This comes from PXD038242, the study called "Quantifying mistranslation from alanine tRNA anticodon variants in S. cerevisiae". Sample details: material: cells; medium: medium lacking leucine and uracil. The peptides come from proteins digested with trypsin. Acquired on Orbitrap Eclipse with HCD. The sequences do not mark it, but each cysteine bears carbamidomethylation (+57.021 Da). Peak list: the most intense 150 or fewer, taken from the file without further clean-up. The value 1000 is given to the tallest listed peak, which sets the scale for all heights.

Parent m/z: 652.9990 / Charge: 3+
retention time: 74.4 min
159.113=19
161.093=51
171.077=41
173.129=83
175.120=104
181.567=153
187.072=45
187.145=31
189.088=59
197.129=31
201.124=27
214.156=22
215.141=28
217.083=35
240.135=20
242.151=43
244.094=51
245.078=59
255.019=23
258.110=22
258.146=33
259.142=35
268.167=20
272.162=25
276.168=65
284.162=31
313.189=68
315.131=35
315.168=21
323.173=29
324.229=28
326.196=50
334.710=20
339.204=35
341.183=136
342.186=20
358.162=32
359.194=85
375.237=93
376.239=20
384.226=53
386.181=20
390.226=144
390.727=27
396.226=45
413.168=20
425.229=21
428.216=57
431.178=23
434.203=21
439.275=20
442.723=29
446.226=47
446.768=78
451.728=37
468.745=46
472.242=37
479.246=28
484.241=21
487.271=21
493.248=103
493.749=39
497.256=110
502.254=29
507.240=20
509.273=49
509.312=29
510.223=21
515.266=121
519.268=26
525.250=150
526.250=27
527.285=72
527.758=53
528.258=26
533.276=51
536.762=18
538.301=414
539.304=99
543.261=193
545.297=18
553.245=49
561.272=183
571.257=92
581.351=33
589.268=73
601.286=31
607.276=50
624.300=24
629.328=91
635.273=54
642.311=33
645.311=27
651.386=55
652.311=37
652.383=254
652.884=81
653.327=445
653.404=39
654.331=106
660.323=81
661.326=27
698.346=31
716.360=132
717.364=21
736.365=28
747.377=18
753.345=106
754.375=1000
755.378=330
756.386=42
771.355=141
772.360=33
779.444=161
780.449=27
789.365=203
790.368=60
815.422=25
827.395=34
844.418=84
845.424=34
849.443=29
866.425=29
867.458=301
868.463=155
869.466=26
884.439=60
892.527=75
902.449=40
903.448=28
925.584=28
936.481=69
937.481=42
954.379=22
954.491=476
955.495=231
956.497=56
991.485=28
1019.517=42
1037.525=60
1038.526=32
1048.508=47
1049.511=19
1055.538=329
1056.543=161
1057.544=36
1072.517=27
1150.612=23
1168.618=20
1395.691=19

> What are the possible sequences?
STK[Acetyl]SVDELTSLTDYVTR
Match confidence: firm, 99%

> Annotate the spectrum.
175.120 [y1], 276.168 [y2], 375.237 [y3], 538.301 [y4], 754.375 [y6], 867.458 [y7], 954.491 [y8], 1055.538 [y9], 1168.618 [y10], 189.088 [b2], 359.194 [b3], 446.226 [b4], 545.297 [b5], 660.323 [b6], 789.365 [b7], 902.449 [b8], 451.728 [b8^2], 502.254 [b9^2], 259.142 [y2-NH3], 736.365 [y6-H2O], 849.443 [y7-H2O], 425.229 [y7-H2O^2], 936.481 [y8-H2O], 468.745 [y8-H2O^2], 1037.525 [y9-H2O], 519.268 [y9-H2O^2], 1150.612 [y10-H2O], 747.377 [y13-H2O^2], 171.077 [b2-H2O], 341.183 [b3-H2O], 428.216 [b4-H2O], 527.285 [b5-H2O], 642.311 [b6-H2O], 771.355 [b7-H2O], 386.181 [b7-H2O^2], 884.439 [b8-H2O], 442.723 [b8-H2O^2], 493.248 [b9-H2O^2], 1072.517 [b10-H2O], 536.762 [b10-H2O^2], 161.093 [a2], 173.129 [int. SL-CO], 187.145 [int. LT-CO], 197.129 [int. LT-H2O], 201.124 [int. SL], 215.141 [int. LT], 217.083 [int. TD], 240.135 [int. K[Acetyl]S-H2O], 245.078 [int. DE], 258.146 [int. K[Acetyl]S], 272.162 [int. TK[Acetyl]], 358.162 [int. DEL], 431.178 [int. SVDE], 472.242 [int. K[Acetyl]SVD], 342.186 [b3-H2O+i], 376.239 [y3+i], 493.749 [b9-H2O^2+i], 539.304 [y4+i], 661.326 [b6+i], 755.378 [y6+i], 756.386 [y6+2i], 772.360 [b7-H2O+i], 790.368 [b7+i], 868.463 [y7+i], 869.466 [y7+2i], 903.448 [b8+i], 937.481 [y8-H2O+i], 955.495 [y8+i], 956.497 [y8+2i], 1038.526 [y9-H2O+i], 1056.543 [y9+i], 1057.544 [y9+2i]

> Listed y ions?
y1, y2, y3, y4, y6, y7, y8, y9 and y10.

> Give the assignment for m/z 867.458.
It is y7 at m/z 867.458: the last 7 residues (LTDYVTR), charge 1+.